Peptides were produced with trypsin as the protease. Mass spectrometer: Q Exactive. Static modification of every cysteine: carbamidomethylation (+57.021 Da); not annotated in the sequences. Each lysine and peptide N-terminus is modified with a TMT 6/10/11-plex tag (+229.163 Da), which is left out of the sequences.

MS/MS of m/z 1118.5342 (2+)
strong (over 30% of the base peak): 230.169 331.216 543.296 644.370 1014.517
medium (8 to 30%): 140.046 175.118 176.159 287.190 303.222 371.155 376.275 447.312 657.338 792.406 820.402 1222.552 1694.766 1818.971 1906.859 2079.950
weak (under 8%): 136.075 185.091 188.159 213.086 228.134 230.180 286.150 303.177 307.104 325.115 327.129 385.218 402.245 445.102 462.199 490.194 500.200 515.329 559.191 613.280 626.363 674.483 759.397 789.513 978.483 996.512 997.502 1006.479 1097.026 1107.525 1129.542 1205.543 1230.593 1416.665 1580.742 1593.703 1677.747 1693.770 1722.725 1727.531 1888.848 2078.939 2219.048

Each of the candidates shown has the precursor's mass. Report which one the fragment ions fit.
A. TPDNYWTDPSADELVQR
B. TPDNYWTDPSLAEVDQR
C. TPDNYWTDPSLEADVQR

A

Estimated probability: 99%
Explained peaks:
175.12  y1+
303.18  y2+
402.25  y3+
515.33  y4+
644.37  y5+
759.40  y6+
1014.52  y9+
1129.54  y10+
1230.59  y11+
1416.67  y12+
1693.77  y14+
331.22  b1+
543.30  b3+
657.34  b4+
820.40  b5+
1006.48  b6+
1107.53  b7+
1222.55  b8+
286.15  y2-NH3+
385.22  y3-NH3+
626.36  y5-H2O+
996.51  y9-H2O+
303.22  a1+
792.41  a5+
978.48  a6+
185.09  int(PS)
213.09  int(PD)
228.13  int(VQ)
327.13  int(PDN)
371.16  int(DPSA)
490.19  int(PDNY)
500.20  int(PSADE)
613.28  int(PSADEL)
136.08  Y immonium
230.17  intact tag